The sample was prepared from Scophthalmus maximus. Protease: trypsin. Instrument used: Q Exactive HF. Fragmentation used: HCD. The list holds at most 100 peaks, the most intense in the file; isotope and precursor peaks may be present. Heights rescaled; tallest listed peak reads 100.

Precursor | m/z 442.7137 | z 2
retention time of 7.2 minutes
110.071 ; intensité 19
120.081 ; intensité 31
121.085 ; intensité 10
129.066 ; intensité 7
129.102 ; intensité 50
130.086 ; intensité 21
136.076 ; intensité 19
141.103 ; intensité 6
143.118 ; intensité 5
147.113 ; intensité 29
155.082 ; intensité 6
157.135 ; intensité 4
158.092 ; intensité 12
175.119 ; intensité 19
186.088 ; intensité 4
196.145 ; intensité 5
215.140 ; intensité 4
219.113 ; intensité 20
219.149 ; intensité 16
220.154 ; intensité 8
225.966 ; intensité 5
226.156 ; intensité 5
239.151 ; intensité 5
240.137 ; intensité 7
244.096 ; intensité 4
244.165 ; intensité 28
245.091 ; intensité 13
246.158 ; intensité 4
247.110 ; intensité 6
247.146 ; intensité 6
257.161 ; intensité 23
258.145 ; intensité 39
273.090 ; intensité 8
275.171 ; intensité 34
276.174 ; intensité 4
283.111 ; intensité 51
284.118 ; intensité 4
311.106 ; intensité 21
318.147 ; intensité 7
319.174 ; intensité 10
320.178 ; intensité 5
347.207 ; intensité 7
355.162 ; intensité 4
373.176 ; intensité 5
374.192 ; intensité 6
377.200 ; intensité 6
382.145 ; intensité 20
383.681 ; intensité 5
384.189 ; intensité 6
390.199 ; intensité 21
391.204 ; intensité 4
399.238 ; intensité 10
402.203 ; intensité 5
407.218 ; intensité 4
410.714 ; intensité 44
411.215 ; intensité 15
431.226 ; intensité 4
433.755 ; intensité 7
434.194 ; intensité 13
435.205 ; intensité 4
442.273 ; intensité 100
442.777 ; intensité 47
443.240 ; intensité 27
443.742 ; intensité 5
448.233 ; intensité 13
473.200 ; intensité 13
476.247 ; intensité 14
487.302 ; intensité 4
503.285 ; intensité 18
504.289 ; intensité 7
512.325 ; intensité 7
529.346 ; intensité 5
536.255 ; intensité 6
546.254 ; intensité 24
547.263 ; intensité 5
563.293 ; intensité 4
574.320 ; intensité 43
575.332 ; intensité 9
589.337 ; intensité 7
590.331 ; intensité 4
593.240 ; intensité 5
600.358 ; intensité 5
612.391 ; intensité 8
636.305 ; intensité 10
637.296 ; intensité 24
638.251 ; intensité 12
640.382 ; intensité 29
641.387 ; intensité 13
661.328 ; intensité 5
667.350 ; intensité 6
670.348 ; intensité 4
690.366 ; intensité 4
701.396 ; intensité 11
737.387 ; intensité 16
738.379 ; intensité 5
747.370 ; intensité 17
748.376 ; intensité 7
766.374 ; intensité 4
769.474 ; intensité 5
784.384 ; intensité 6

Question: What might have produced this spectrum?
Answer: M(+15.99)YAIDQK
P(correct): 0.99

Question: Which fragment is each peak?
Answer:
147.113  y1
275.171  y2
390.199  y3
503.285  y4
574.320  y5
737.387  y6
311.106  b2
382.145  b3
129.102  y1-18
130.086  y1-17
257.161  y2-18
258.145  y2-17
373.176  y3-17
247.110  b2-64
318.147  b3-64
431.226  b4-64
546.254  b5-64
283.111  a2
410.714  precursor-64^2
136.076  imm(Y)
276.174  y2+i
391.204  y3+i
411.215  precursor-64^2+i
504.289  y4+i
547.263  b5-64+i

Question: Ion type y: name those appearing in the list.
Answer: y1, y2, y3, y4, y5 and y6.

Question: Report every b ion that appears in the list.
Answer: b2 and b3.

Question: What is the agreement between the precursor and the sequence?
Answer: With a calculated m/z of 442.7128, the error comes to +2.1 ppm.